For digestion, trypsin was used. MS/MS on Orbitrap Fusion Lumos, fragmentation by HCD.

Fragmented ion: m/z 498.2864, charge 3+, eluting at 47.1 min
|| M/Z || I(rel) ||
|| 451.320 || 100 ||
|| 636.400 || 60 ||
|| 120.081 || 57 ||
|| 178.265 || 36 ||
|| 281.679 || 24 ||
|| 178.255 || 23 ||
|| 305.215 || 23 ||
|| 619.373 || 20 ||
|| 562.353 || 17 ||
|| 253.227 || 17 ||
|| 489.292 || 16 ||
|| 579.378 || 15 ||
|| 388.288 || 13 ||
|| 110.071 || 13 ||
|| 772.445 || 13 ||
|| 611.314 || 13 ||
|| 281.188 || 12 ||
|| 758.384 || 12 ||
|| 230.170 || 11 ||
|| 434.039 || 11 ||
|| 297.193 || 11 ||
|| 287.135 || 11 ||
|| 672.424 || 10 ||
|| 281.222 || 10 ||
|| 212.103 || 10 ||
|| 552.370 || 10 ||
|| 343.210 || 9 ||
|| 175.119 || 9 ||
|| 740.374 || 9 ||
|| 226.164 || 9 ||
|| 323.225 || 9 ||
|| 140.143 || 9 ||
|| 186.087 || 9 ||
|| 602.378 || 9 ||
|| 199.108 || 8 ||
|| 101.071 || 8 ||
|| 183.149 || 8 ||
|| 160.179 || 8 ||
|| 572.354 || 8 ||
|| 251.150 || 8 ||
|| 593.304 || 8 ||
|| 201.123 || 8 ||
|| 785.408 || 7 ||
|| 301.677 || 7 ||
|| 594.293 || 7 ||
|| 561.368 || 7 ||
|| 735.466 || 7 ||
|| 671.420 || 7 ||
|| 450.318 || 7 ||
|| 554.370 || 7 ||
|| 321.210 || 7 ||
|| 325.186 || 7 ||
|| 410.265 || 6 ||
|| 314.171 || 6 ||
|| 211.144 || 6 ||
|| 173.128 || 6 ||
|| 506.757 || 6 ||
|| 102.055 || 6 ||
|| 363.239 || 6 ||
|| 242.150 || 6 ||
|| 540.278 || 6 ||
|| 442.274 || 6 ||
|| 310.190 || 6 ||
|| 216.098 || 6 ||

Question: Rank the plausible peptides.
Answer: {"GPGLSQAFVGQK[TMTpro]": 0.99}

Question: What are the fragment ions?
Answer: immonium Q at 101.071; immonium F at 120.081; internal LS-CO at 173.128; internal GQ at 186.087; internal LS at 201.123; b3 at 212.103; internal SQ at 216.098; y1^2 at 226.164; y2-NH3^2 at 281.679; internal SQA at 287.135; a4 at 297.193; intact tag at 305.215; y3-NH3^2 at 310.190; b4 at 325.186; y1 at 451.320; b6 at 540.278; y2-H2O at 561.368; y2-NH3 at 562.353; y2 at 579.378; b7-H2O at 593.304; b7-NH3 at 594.293; b7 at 611.314; y3-NH3 at 619.373; y3 at 636.400; y4 at 735.466; b8-H2O at 740.374; b8 at 758.384

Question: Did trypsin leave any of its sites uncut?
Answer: Missed cleavages: none.